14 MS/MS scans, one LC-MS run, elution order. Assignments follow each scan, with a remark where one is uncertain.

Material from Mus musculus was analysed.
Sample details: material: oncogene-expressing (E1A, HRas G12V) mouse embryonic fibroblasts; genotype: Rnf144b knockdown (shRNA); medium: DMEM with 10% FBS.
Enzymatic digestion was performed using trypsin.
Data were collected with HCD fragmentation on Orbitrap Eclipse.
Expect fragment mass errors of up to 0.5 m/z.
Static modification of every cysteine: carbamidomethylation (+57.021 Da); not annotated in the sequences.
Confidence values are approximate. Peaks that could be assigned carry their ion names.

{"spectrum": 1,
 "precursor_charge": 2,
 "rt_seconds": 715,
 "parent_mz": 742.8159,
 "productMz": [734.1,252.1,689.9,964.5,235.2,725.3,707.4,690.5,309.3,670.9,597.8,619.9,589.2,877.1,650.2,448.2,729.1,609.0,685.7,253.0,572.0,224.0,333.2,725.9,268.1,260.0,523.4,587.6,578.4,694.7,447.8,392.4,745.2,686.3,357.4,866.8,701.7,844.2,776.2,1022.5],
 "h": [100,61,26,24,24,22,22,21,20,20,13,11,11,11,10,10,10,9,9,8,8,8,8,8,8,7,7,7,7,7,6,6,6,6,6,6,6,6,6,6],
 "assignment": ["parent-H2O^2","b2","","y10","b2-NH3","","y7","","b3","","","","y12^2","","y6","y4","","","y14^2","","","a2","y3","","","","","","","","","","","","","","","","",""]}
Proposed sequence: NHGPDSGIGSDN[Deamidated]GEK - confident, 98%
Molecular formula: C58H89N19O27; Theoretical neutral mass: 1483.6175 Da; Backbone bonds with an ion: 8 of 14; Species: Mus musculus

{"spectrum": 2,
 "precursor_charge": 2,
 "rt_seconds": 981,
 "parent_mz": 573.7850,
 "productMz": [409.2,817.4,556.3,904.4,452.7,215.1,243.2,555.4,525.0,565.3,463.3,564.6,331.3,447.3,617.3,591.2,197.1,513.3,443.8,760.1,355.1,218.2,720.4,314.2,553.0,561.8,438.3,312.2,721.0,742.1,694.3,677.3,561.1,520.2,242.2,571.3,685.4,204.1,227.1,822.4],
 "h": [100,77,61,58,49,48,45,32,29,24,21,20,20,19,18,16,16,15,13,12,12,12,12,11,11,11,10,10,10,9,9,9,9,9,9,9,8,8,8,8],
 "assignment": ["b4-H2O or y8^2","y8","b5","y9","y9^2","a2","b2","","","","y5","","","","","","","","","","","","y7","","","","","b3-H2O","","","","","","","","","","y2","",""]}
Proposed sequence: ELSPEQSTAGK - confident, 99%
Molecular formula: C47H79N13O20; Theoretical neutral mass: 1145.5564 Da; Backbone bonds with an ion: 6 of 10; Species: Mus musculus

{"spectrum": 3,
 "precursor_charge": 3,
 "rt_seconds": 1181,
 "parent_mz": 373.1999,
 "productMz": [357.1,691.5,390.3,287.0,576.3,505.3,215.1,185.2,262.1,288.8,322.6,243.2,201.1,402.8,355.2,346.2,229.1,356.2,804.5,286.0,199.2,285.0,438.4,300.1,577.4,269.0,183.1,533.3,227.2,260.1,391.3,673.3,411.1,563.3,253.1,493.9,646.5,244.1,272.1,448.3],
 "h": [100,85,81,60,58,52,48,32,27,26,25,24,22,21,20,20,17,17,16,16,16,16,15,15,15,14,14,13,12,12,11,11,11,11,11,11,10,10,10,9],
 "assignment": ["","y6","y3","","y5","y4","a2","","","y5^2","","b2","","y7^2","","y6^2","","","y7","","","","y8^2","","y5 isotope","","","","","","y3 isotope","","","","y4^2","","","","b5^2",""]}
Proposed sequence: LEALDAN[Deamidated]SRK - fairly confident, 95%
Molecular formula: C46H80N14O18; Theoretical neutral mass: 1116.5775 Da; Backbone bonds with an ion: 6 of 9; Species: Mus musculus

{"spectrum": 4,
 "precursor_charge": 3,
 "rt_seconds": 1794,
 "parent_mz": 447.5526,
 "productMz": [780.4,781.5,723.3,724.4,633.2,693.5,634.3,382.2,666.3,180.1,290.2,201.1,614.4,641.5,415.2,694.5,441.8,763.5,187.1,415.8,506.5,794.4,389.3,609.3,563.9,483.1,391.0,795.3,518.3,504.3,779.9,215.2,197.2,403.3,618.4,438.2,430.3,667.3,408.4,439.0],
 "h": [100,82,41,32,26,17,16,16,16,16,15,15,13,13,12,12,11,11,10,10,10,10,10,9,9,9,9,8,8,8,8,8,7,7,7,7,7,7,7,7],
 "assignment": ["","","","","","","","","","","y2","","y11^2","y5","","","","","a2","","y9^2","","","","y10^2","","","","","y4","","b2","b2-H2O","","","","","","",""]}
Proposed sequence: LTDEGAIHVN[Deamidated]DR - fairly confident, 85% or another sequence or form - doubtful, 15%
Molecular formula: C55H89N17O22; Theoretical neutral mass: 1339.6368 Da; Backbone bonds with an ion: 6 of 11; Species: Mus musculus

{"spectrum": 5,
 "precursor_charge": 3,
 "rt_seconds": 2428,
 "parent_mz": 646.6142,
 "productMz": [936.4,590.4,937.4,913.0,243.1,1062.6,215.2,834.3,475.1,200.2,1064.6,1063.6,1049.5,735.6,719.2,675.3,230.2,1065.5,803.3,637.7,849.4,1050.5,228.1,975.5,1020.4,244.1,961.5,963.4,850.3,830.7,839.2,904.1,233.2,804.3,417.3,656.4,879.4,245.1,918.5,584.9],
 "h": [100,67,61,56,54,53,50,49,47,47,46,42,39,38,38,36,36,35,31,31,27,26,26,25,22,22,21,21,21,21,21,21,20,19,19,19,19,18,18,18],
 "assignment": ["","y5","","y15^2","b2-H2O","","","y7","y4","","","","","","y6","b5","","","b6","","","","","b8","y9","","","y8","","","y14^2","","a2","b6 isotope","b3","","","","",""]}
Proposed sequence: IFREEQN[Deamidated]GEDEDGGWR - fairly confident, 85% or another sequence or form - doubtful, 15%
Molecular formula: C81H116N24O32; Theoretical neutral mass: 1936.8187 Da; Backbone bonds with an ion: 11 of 15; Species: Mus musculus

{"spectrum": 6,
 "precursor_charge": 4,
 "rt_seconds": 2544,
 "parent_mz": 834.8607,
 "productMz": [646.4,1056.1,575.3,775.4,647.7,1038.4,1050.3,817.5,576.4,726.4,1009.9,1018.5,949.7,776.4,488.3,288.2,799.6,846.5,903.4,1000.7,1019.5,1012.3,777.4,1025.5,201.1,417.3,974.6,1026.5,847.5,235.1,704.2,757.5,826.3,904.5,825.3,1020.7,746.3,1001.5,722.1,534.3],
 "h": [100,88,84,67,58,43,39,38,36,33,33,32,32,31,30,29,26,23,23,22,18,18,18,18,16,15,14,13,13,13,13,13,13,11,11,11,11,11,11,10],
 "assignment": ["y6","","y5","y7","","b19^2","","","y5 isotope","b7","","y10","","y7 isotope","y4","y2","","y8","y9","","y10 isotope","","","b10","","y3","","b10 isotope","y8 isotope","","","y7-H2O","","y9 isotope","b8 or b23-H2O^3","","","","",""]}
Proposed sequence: TAMSTPHVAEPAENEHDEQDEN[Deamidated]GAEASAELR - doubtful, 35% or TAMSTPHVAEPAEN[Deamidated]EHDEQDENGAEASAELR - doubtful, 5% or another sequence or form - tentative, 60%
These differ only in where the modification sits.

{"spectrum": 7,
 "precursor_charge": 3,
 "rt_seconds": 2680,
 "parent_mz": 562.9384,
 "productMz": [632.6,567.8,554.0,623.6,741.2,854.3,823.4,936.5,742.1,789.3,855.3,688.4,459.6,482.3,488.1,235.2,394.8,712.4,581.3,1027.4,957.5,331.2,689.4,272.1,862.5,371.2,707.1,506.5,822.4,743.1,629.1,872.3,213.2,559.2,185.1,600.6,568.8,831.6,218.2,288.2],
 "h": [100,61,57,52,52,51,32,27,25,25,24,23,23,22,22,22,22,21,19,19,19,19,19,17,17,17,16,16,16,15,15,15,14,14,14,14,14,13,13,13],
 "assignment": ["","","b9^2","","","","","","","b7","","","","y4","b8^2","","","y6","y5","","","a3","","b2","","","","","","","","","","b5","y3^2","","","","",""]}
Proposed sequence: RN[Deamidated]SAEETWMVIHGR - fairly confident, 95%
Molecular formula: C71H111N23O23S; Theoretical neutral mass: 1685.7944 Da; Backbone bonds with an ion: 7 of 13; Species: Mus musculus

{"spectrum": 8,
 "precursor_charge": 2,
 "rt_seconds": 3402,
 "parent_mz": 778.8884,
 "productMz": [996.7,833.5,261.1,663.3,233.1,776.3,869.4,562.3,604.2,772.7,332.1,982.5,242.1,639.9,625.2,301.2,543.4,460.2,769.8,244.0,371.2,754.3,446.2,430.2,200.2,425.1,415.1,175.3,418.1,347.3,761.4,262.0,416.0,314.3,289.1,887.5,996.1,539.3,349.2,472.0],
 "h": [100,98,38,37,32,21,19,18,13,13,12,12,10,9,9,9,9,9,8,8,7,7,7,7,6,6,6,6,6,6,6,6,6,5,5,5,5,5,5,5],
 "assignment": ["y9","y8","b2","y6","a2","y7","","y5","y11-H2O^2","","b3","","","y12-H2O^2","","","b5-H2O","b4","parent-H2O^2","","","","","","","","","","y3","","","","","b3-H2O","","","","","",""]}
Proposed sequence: LFAQTYGLTGSQDR - confident, 99%
Molecular formula: C68H105N19O23; Theoretical neutral mass: 1555.7631 Da; Backbone bonds with an ion: 9 of 13; Species: Mus musculus; Specificity: one end was not made by the enzyme

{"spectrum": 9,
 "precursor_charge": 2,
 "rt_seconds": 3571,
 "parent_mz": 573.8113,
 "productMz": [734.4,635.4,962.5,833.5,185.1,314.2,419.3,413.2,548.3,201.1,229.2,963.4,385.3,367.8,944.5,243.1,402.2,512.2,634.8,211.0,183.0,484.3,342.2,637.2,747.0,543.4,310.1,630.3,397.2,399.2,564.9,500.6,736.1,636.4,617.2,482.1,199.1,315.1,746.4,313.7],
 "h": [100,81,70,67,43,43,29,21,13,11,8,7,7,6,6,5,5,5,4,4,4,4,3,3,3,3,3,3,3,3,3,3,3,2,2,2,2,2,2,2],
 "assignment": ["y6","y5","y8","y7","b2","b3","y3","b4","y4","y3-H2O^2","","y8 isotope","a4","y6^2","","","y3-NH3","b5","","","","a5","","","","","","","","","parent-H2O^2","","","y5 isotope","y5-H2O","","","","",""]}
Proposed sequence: ALEVVSEPFR - confident, 99%
Molecular formula: C52H83N13O16; Theoretical neutral mass: 1145.6081 Da; Backbone bonds with an ion: 6 of 9; Species: Mus musculus; Specificity: one end was not made by the enzyme

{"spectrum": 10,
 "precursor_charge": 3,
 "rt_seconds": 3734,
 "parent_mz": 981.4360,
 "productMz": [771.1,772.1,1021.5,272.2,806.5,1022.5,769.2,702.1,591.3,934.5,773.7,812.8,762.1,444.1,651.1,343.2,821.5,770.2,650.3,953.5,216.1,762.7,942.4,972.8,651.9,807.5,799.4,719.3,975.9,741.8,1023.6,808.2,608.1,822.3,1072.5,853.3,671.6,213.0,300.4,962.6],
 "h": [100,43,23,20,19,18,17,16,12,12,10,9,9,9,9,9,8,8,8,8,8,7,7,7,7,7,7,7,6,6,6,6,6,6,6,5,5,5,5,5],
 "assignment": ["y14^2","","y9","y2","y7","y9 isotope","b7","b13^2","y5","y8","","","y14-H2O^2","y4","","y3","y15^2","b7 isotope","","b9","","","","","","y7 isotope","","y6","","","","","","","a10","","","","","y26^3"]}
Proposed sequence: GGYDGYRPSFSNTPN[Deamidated]SGYSQSQFTAPR - doubtful, 30% or GGYDGYRPSFSN[Deamidated]TPNSGYSQSQFTAPR - doubtful, 10% or another sequence or form - tentative, 60%
These differ only in where the modification sits.

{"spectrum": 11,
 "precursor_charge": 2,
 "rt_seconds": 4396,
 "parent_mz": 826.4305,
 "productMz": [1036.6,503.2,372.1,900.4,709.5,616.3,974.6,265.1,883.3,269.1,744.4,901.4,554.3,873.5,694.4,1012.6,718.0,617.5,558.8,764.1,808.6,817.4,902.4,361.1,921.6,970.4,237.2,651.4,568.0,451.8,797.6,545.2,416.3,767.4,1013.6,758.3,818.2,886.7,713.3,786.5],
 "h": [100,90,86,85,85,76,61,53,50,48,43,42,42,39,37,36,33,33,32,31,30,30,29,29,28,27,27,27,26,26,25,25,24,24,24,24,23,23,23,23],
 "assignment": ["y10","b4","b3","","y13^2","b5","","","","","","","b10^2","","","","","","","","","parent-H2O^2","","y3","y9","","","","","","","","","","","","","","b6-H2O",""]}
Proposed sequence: YAHMIN[Deamidated]GFTALALTK - leaning, 80% or another sequence or form - doubtful, 20%

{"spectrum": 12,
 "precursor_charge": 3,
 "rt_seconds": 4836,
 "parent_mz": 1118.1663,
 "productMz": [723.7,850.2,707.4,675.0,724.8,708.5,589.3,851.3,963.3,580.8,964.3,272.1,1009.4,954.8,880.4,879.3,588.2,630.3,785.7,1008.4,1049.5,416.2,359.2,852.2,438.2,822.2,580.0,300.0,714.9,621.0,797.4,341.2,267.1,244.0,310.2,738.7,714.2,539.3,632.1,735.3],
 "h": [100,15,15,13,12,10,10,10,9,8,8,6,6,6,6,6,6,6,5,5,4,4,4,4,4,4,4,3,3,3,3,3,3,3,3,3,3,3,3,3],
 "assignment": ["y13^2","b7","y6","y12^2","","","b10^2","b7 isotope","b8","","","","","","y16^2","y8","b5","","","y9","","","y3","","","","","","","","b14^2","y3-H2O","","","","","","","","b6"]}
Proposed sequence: RDNSDFDLLTVSETANEPPQDEGN[Deamidated]SFNSPR - tentative, 55% or RDNSDFDLLTVSETANEPPQDEGNSFN[Deamidated]SPR - tentative, 40%
These differ only in where the modification sits.
Species: Mus musculus

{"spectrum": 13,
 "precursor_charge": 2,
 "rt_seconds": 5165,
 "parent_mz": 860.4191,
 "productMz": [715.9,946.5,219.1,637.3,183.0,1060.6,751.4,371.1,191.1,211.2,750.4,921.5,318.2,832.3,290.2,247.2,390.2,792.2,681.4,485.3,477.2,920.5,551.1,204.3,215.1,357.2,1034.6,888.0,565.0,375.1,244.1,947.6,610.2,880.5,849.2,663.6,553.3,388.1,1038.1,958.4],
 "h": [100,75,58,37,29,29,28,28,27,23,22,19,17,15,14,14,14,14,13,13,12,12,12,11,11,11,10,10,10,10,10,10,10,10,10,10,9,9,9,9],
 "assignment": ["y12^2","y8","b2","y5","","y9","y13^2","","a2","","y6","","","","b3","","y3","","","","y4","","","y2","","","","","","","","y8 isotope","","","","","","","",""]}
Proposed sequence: AFAPICNPVLCSWGK - confident, 99%
Molecular formula: C78H118N20O20S2; Theoretical neutral mass: 1718.8273 Da; Backbone bonds with an ion: 9 of 14; Species: Mus musculus; Specificity: one end was not made by the enzyme

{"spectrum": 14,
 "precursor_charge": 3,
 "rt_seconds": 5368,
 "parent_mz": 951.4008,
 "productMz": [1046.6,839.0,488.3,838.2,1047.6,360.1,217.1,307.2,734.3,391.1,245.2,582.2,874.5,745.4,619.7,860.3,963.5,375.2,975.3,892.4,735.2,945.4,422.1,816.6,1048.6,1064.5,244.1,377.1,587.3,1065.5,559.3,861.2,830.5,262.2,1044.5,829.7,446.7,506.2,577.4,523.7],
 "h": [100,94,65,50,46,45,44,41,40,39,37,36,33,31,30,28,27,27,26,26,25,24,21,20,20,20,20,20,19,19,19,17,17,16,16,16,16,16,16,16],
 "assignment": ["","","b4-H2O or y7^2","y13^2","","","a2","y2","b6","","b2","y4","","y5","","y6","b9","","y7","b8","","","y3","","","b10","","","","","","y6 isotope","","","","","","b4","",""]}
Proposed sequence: PFTCLDGTATIPFDQVNDDYCDCK - confident, 99%
Molecular formula: C121H178N30O44S3; Theoretical neutral mass: 2851.1775 Da; Backbone bonds with an ion: 13 of 23; Species: Mus musculus